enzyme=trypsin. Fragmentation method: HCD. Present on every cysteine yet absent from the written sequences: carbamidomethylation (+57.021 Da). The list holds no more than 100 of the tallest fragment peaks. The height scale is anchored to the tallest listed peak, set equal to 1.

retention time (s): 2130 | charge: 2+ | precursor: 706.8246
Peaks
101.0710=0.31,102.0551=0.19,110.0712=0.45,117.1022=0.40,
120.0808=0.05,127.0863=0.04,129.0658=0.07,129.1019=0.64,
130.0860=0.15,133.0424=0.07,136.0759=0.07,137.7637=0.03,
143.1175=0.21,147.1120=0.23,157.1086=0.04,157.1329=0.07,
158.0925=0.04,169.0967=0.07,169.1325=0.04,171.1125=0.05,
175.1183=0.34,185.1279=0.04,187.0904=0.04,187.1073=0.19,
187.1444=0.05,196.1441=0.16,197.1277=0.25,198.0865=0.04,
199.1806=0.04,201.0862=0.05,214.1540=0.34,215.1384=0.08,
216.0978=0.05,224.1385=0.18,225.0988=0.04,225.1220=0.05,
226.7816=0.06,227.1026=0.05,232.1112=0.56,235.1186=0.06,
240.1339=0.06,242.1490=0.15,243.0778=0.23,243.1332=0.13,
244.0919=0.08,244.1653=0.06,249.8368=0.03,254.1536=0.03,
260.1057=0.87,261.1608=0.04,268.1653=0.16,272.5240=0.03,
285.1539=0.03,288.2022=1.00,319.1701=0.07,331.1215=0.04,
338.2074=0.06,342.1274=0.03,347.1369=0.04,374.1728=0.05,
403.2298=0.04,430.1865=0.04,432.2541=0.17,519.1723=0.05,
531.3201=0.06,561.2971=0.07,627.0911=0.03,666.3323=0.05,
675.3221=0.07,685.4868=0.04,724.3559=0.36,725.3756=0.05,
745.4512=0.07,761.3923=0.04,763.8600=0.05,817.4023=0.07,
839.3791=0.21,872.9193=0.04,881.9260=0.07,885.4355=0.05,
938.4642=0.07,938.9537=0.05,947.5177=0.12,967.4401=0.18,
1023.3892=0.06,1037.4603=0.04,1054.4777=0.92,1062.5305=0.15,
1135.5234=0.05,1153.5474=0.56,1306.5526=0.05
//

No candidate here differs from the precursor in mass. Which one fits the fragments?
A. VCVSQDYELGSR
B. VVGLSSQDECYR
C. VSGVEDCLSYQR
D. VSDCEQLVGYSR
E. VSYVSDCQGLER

Answer: A
b and y ions matched in the spectrum: 10 for A, 1 for B, 2 for C, 2 for D and 2 for E.

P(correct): 99%
Ion assignments: 175.12 = y(1); 319.17 = y(3); 432.25 = y(4); 561.30 = y(5); 724.36 = y(6); 839.38 = y(7); 967.44 = y(8); 1054.48 = y(9); 1153.55 = y(10); 260.11 = b(2); 157.11 = y(1)-H2O; 158.09 = y(1)-NH3; 1037.46 = y(9)-NH3; 1135.52 = y(10)-H2O; 232.11 = a(2); 331.12 = internal-SQD; 347.14 = internal-CVS; 101.07 = Imm-Q; 102.06 = Imm-E; 133.04 = Imm-C(cam); 136.08 = Imm-Y